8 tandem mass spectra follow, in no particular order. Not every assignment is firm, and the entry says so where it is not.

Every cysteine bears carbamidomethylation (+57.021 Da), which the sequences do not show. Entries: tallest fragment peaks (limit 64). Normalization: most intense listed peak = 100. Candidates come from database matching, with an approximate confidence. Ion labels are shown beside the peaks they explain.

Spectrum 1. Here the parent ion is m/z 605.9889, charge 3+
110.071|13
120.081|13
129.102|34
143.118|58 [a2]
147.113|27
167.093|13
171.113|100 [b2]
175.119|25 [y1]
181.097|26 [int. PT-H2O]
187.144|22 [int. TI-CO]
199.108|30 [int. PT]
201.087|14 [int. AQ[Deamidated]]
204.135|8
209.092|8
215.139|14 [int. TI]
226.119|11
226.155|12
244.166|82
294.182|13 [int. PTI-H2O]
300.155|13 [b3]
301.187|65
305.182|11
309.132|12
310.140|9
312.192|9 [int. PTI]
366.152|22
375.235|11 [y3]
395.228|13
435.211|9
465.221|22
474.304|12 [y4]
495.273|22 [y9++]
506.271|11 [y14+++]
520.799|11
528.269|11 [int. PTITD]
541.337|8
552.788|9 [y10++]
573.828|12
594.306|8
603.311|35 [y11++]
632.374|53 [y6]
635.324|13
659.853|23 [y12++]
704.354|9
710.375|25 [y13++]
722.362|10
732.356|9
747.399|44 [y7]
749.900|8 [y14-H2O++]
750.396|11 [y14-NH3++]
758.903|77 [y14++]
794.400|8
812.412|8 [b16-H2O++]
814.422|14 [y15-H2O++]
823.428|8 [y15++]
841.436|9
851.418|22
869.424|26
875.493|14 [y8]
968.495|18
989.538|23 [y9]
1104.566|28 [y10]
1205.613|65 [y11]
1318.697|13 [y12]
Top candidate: VAQ[Deamidated]PTITDNKDGTVTVR (confident, 99%)

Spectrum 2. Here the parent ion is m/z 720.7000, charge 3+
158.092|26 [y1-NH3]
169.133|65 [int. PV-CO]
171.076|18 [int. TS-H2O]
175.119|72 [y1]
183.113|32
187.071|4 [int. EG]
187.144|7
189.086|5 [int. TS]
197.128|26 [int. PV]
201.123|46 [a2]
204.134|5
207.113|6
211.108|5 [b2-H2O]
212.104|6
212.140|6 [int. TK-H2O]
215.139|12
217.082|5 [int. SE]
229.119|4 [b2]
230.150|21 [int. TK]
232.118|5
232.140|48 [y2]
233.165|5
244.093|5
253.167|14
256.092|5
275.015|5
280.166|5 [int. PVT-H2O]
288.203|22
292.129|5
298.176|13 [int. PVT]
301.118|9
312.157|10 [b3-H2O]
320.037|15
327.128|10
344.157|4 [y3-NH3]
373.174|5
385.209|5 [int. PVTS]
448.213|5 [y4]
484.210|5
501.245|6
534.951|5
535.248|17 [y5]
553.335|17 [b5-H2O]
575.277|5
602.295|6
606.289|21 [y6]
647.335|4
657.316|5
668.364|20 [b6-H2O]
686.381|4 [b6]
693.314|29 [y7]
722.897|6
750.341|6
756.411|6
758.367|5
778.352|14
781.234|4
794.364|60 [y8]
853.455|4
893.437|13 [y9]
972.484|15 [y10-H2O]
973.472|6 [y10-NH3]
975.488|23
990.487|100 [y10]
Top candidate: EVTKLDN[Deamidated]GQALPVTSASSEGR (possible, 60%); or EVTKLDNGQALPVTSASSEGR selected as M+1 (unlikely, 30%); or EVTKLDNGQ[Deamidated]ALPVTSASSEGR (unlikely, 10%)

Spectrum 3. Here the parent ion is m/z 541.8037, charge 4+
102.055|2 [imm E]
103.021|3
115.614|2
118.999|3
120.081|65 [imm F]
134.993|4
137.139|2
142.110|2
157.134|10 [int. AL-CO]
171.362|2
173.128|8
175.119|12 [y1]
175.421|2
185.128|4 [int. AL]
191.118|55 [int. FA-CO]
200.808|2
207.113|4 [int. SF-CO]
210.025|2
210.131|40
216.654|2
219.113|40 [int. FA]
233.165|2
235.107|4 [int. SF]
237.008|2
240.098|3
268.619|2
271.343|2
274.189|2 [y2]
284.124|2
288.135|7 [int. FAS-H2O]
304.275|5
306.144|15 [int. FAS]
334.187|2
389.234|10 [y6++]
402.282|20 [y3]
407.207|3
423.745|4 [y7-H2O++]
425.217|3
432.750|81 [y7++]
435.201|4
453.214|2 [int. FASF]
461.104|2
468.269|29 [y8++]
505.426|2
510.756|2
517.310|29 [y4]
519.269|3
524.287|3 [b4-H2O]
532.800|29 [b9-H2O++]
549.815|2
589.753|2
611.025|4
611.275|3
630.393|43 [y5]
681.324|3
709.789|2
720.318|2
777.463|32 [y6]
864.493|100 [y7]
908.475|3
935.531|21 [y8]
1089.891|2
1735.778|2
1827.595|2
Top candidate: [Carbamyl]-EQIKALNNKFASFIDKVR (probable, 90%)

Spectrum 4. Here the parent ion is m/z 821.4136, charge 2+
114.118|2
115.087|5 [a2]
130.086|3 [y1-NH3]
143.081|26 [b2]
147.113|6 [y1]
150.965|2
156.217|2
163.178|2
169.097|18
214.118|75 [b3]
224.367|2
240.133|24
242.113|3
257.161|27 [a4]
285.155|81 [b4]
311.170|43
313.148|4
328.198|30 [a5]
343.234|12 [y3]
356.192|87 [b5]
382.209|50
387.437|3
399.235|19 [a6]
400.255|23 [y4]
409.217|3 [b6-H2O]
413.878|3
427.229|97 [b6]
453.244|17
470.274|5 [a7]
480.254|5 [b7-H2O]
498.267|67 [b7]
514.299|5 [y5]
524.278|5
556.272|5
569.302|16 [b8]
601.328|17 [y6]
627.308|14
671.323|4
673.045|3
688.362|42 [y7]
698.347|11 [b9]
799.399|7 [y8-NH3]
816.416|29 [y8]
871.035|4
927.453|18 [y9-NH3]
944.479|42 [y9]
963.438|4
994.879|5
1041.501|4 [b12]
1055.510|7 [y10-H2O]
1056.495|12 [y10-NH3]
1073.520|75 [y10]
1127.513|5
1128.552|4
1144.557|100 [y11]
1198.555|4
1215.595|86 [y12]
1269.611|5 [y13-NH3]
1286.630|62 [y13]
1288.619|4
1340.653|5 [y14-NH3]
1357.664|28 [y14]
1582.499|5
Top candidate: AAAAAAAAEQQSSNGPVK (confident, 99%)

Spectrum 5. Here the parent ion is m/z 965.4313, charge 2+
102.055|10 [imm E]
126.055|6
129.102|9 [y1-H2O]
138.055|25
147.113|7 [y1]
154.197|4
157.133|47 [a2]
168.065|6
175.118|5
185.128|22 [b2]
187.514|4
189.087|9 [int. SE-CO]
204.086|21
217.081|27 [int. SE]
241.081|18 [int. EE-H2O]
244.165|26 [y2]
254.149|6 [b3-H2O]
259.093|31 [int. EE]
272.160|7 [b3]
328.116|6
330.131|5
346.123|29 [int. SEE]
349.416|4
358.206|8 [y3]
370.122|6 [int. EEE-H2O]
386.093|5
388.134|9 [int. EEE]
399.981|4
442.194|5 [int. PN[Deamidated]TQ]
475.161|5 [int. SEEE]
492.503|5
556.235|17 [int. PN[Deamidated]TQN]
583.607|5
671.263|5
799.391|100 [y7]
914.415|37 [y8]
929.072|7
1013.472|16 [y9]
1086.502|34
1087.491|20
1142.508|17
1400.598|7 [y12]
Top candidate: AISEEEEEVDPN[Deamidated]TQNPK (possible, 50%); or AISEEEEEVDPNTQ[Deamidated]NPK (possible, 45%)
The peaks do not settle the modification site.

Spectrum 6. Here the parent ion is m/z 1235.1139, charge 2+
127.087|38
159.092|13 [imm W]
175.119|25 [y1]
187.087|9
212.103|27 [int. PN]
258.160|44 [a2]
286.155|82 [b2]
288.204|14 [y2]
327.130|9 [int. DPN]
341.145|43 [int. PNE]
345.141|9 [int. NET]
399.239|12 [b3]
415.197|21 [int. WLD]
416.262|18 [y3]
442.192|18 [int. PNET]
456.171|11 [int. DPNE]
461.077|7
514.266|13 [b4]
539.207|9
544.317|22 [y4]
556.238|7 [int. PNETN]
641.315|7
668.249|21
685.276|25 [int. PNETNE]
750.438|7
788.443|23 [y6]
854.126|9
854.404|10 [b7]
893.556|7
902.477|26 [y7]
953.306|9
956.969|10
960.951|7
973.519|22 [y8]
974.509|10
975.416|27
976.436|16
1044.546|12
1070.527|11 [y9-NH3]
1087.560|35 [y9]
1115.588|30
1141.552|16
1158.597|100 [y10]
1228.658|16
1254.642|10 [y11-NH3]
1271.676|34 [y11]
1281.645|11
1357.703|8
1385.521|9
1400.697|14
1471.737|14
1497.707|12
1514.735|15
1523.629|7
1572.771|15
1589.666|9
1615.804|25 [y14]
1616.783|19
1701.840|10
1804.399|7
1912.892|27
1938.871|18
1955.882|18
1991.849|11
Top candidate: VWLDPNETNEIANANSR[Deamidated]QQIR (probable, 95%)

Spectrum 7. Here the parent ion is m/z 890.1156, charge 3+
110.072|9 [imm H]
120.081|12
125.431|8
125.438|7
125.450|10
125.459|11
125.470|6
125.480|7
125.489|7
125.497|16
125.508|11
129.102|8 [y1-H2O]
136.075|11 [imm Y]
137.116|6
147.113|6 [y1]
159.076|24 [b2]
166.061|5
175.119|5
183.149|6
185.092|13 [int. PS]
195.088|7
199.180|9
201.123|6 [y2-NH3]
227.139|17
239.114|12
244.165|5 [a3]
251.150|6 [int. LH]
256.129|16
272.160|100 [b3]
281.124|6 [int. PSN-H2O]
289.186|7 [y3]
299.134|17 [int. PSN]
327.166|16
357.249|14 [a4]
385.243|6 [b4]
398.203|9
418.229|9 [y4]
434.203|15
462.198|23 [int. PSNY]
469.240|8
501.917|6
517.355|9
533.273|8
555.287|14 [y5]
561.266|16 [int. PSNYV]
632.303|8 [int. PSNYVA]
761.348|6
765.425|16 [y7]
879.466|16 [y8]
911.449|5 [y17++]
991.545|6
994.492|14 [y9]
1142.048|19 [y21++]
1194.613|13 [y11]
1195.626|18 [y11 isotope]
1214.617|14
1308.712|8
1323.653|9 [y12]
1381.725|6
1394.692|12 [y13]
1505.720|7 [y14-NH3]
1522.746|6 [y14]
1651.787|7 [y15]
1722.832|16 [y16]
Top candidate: TGLIPSNYVAEQAESIDNPLHEAAK selected as M+1 (probable, 90%)

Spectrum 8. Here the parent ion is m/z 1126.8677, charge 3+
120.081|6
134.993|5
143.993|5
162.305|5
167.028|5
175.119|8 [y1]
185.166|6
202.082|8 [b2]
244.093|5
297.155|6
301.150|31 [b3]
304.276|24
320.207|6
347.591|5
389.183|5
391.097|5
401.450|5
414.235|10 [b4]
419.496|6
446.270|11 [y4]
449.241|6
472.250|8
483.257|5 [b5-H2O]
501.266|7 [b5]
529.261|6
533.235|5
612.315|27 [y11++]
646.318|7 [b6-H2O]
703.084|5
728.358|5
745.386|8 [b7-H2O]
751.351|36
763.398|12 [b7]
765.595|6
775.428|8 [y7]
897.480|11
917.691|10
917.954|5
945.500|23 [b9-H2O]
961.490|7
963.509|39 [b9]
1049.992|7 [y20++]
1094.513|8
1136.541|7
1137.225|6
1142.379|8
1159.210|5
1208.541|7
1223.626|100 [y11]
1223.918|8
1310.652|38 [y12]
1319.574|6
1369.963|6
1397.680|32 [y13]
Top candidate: SNVISYVTVNDSPDSDSSLSSPYSTDTLSALR selected as M+1 (likely, 65%); or SNVISYVTVN[Deamidated]DSPDSDSSLSSPYSTDTLSALR (unlikely, 25%)
A deamidated peptide is hard to tell from a heavier isotope of the unmodified one.

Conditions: Biological source: Homo sapiens. The proteins underwent trypsin digestion. Fragmentation: HCD.